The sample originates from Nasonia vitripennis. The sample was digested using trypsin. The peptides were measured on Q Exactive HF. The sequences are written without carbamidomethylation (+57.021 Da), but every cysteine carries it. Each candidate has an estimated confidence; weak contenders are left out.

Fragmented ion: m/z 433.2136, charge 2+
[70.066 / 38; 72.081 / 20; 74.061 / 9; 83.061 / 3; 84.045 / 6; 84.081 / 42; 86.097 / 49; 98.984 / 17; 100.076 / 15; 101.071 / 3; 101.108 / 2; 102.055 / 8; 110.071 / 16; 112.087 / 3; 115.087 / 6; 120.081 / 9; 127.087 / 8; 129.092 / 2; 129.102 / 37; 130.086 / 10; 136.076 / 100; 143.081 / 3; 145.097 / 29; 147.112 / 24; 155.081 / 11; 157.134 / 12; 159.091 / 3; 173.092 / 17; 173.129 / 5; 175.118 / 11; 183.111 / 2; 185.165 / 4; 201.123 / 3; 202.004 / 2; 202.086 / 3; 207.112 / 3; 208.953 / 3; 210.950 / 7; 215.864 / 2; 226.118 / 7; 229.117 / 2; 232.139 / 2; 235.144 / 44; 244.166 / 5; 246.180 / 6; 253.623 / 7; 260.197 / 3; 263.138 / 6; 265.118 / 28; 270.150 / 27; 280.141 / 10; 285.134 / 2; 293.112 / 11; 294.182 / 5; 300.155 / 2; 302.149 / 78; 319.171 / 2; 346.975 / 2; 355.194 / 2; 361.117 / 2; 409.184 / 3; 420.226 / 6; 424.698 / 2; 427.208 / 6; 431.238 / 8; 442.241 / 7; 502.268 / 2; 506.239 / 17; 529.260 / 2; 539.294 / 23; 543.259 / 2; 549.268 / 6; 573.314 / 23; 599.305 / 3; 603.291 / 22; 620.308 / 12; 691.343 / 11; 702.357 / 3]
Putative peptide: YEAAHFK 0.99
Matched intensity: 37% | Backbone bonds with an ion: 6 of 6 | Protein: Proteasome subunit alpha type (100118195, A0A7M7G8I1) | Residues the ladder does not order: none
Fragment matches:
* 84.045 = immonium E-H2O
* 84.081 = immonium K-NH3
* 101.108 = immonium K
* 102.055 = immonium E
* 110.071 = immonium H
* 120.081 = immonium F
* 129.102 = y1-H2O
* 130.086 = y1-NH3
* 136.076 = immonium Y
* 147.112 = y1
* 265.118 = a2
* 280.141 = internal AAH
* 293.112 = b2
* 294.182 = y2
* 409.184 = internal EAAH
* 424.698 = parent-NH3++
* 427.208 = internal AAHF
* 431.238 = y3
* 502.268 = y4
* 573.314 = y5
* 702.357 = y6